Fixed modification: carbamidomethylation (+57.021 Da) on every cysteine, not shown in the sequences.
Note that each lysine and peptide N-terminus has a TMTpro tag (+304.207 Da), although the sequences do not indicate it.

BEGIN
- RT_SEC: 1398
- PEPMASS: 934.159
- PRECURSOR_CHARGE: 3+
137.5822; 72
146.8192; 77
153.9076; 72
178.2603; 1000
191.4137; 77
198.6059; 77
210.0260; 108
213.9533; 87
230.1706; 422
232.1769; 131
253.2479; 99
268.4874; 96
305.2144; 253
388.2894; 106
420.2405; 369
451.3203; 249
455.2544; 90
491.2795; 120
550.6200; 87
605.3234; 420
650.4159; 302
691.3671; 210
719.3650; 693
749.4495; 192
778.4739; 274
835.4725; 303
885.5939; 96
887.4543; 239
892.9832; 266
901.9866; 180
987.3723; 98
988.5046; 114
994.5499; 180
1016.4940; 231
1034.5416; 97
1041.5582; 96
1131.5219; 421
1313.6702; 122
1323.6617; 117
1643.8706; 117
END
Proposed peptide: DANNPAEN(deam)GDAKTDQAQK [0.99]
Modifications: deamidation on N8 | Molecular formula: C98[13C]21H193N27[15N]6O43 | Calculated monoisotopic mass: 2799.4457 Da | Explained intensity: 59% | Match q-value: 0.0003 | Source protein: Non-histone chromosomal protein HMG-17 (Hmgn2, P09602) | Species: Mus musculus | Measured neutral mass: 2799.455 Da | Residues whose order the peaks leave open: P5-A6, G9-D10, A11-K12, T13-D14, A16-Q17
Peak identities:
b4: 719.3650
b8: 1131.5219
b3: 605.3234
b1: 420.2405
y10²⁺: 835.4725
y3: 650.4159
y4: 778.4739
y11²⁺: 892.9832
whole tag: 305.2144
y1: 451.3203
b6: 887.4543
b7: 1016.4940
a4: 691.3671
y8²⁺: 749.4495
y6: 994.5499
b2: 491.2795
a7: 988.5046
y14²⁺: 1041.5582

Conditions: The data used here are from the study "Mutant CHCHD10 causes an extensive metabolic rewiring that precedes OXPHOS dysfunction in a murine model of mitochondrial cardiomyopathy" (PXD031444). The analysed material came from Mus musculus. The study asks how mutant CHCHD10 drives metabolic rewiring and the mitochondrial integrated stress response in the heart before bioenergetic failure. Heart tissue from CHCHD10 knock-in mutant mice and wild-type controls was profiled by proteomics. Sample details: material: heart. The proteins were cleaved with trypsin. Spectra were acquired by HCD fragmentation; the instrument was Orbitrap Fusion Lumos.